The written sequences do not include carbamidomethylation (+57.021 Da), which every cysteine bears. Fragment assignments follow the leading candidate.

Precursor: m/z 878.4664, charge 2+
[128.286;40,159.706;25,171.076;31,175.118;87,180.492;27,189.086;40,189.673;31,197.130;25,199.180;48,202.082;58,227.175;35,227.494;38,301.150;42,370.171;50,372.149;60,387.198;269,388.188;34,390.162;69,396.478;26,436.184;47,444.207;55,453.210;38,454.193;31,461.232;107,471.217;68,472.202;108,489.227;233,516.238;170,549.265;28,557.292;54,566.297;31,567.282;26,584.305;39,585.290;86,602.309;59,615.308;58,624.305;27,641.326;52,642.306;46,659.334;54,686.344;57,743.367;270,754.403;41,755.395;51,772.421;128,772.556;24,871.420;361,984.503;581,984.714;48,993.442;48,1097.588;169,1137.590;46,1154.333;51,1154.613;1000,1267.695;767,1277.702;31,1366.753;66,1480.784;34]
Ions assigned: 175.118 [y1], 387.198 [y3], 516.238 [y4], 615.308 [y5], 686.344 [y6], 743.367 [y7], 871.420 [y8], 984.503 [y9], 1097.588 [y10], 1154.613 [y11], 1267.695 [y12], 1366.753 [y13], 189.086 [b2], 390.162 [b4], 489.227 [b5], 602.309 [b6], 659.334 [b7], 772.421 [b8], 370.171 [y3-NH3], 1137.590 [y11-NH3], 171.076 [b2-H2O], 372.149 [b4-H2O], 471.217 [b5-H2O], 472.202 [b5-NH3], 584.305 [b6-H2O], 585.290 [b6-NH3], 641.326 [b7-H2O], 642.306 [b7-NH3], 754.403 [b8-H2O], 755.395 [b8-NH3], 461.232 [a5], 199.180 [int(II-CO)], 202.082 [int(SN)], 227.175 [int(II)], 301.150 [int(SNV)]
Proposed sequence: TSSNVLGIIQGAVEPDR
Confidence: 99%
PTMs: none
Calculated mass: 1754.9163 Da
Precursor mass error: +1.1 ppm
Share of listed intensity explained: 87%
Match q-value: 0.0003
Precursor neutral mass: 1754.918 Da
Order taken from the database: T1-S2, S3-N4, P15-D16

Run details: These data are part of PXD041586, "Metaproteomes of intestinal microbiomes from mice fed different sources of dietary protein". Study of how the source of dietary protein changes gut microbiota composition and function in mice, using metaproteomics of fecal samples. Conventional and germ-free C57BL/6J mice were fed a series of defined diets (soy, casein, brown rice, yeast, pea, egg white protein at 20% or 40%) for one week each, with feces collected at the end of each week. Experimental condition: strain: C57BL/6J; material: feces; treatment: 20% casein protein diet. Peptides were generated by digestion with trypsin. Acquisition details: instrument Q Exactive HF, fragmentation HCD.